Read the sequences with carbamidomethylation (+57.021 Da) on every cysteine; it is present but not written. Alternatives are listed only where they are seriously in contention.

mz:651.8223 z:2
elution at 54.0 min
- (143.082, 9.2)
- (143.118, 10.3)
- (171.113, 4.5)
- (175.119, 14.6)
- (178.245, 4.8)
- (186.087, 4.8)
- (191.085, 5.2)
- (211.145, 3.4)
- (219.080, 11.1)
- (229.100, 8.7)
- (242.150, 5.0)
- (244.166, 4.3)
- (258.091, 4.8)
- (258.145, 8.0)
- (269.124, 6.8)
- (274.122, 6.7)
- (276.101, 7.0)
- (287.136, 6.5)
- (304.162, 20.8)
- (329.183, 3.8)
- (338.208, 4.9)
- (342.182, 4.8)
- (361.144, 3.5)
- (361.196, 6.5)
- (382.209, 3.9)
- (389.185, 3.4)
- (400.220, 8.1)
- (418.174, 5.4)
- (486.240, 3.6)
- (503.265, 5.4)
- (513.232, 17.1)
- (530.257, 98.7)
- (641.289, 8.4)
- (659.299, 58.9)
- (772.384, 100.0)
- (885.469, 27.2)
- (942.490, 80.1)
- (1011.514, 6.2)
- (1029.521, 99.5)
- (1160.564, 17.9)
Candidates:
1) AAMSGLLEPEER (confidence 99%)
PTMs: none
Molecular formula: C54H91N15O20S
Monoisotopic mass: 1301.6286 Da
Matched intensity: 88%
Backbone bonds with an ion: 9 of 11
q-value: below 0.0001
Precursor neutral mass: 1301.630 Da
Identified fragments:
- (143.082, 9.2) b2
- (143.118, 10.3) internal GL-28
- (171.113, 4.5) internal GL
- (175.119, 14.6) y1
- (178.245, 4.8) unknown
- (186.087, 4.8) unknown
- (191.085, 5.2) internal MS-28
- (211.145, 3.4) unknown
- (219.080, 11.1) internal MS
- (229.100, 8.7) unknown
- (242.150, 5.0) unknown
- (244.166, 4.3) unknown
- (258.091, 4.8) internal MSG-18
- (258.145, 8.0) internal SGL
- (269.124, 6.8) unknown
- (274.122, 6.7) b3
- (276.101, 7.0) internal MSG
- (287.136, 6.5) y2-17
- (304.162, 20.8) y2
- (329.183, 3.8) unknown
- (338.208, 4.9) unknown
- (342.182, 4.8) unknown
- (361.144, 3.5) unknown
- (361.196, 6.5) unknown
- (382.209, 3.9) unknown
- (389.185, 3.4) internal MSGL
- (400.220, 8.1) unknown
- (418.174, 5.4) b5
- (486.240, 3.6) unknown
- (503.265, 5.4) unknown
- (513.232, 17.1) y4-17
- (530.257, 98.7) y4
- (641.289, 8.4) y5-18
- (659.299, 58.9) y5
- (772.384, 100.0) y6
- (885.469, 27.2) y7
- (942.490, 80.1) y8
- (1011.514, 6.2) y9-18
- (1029.521, 99.5) y9
- (1160.564, 17.9) y10

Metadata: Sample: Moorella thermoacetica ATCC 39073. Proteins extracted with 1% SDS and 8 M urea, sonicated, trypsin digested, C18 spin column cleanup; EASY-nano-LC 1200 coupled to Orbitrap Fusion Lumos, DDA, label-free. Recorded for this sample: strain: ATCC 39073. Digestion protease: trypsin. Instrument = Orbitrap Fusion Lumos; fragmentation = HCD.